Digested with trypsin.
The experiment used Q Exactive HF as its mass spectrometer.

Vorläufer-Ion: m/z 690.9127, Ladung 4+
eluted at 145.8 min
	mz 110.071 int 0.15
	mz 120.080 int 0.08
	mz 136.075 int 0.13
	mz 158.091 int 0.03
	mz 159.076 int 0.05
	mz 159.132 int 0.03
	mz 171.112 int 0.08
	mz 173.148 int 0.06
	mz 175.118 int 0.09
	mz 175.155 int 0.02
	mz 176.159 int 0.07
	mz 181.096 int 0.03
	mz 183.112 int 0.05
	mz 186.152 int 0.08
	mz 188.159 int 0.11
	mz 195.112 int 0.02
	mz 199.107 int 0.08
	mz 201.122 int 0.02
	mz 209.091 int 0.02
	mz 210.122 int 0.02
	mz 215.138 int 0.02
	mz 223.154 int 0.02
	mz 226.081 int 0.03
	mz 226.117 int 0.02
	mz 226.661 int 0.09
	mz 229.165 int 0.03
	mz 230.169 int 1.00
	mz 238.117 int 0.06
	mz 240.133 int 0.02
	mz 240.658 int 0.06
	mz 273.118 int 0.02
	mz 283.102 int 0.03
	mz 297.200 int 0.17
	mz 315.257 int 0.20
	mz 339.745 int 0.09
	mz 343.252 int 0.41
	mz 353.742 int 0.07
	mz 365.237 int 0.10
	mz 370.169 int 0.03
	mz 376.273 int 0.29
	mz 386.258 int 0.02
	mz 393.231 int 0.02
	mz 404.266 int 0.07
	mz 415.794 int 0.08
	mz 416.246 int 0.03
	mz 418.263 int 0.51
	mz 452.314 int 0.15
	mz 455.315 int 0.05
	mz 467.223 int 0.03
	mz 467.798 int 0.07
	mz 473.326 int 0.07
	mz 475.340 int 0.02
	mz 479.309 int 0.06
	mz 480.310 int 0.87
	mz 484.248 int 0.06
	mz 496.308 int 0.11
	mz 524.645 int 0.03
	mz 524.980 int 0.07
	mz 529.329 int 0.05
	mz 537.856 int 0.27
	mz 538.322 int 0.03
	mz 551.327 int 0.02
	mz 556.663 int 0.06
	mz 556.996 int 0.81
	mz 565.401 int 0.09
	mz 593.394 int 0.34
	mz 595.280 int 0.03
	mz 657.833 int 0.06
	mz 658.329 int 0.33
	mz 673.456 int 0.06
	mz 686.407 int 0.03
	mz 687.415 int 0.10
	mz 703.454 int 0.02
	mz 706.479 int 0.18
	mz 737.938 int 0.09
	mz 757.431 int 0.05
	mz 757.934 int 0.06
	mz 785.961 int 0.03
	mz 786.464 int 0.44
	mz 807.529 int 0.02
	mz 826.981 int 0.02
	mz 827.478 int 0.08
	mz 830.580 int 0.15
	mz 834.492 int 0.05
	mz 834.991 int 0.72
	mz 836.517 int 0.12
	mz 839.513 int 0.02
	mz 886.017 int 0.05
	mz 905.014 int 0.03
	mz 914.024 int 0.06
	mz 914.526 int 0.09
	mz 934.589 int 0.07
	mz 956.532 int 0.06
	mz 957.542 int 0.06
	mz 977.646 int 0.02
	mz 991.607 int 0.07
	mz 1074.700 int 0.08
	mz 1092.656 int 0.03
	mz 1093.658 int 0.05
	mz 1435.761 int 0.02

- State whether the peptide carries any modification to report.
  Yes; a TMT 6/10/11-plex tag on the N-terminus, a TMT 6/10/11-plex tag on K18 and a TMT 6/10/11-plex tag on K19.

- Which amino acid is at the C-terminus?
  The residue is lysine (K).

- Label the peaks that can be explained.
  {"y1 +K[TMT6plex]": 376.273, "y3 +PK[TMT6plex]": 830.580, "y3++": 415.794, "y4 +F": 977.646, "y5 +P": 1074.700, "y5++": 537.856, "y8++ +GNQ": 687.415, "y9++ +T": 737.938, "y10++ +P": 786.464, "y10+++": 524.645, "y11++ +P": 834.991, "y11+++": 556.996, "y13++ +GT": 914.024, "b1 +[TMT6plex]-L": 343.252, "b2 +H": 480.310, "b2++": 240.658, "b3 +I": 593.394, "b3++": 297.200, "b4 +I": 706.479, "b4++": 353.742, "b5++ +E": 418.263, "b6 +V": 934.589, "b6++": 467.798, "b7 +G": 991.607, "b7++": 496.308, "b8 +T": 1092.656, "y13-H2O++": 905.014, "a1": 315.257, "a2": 452.314, "a3": 565.401, "precursor-H2O++++": 686.407, "int. GT": 159.076, "int. TP-CO": 171.112, "int. TP-H2O": 181.096, "int. PP": 195.112, "int. TP": 199.107, "int. QP": 226.117, "int. TGN": 273.118, "int. PTGN": 370.169, "int. PK[TMT6plex]": 455.315, "int. PPTGN": 467.223, "int. PPTGNQ": 595.280, "immonium H": 110.071, "immonium F": 120.080, "tag ion": 230.169, "y13++ 13C": 914.526}

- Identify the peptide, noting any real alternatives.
  [TMT6plex]-LHIIEVGTPPTGNQPFPK[TMT6plex]K[TMT6plex] (almost certain)

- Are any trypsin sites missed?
  The sequence shows 1: after K18.

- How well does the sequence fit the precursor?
  Since the calculated m/z is 690.9149, the error works out to -3.2 ppm.

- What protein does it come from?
  Clathrin heavy chain 1 (Cltc, Q68FD5, Mus musculus), residues 228 to 246; the same sequence is also encoded elsewhere (other genes: 2).

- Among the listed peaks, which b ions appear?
  b1, b2, b3, b4, b5, b6, b7 and b8.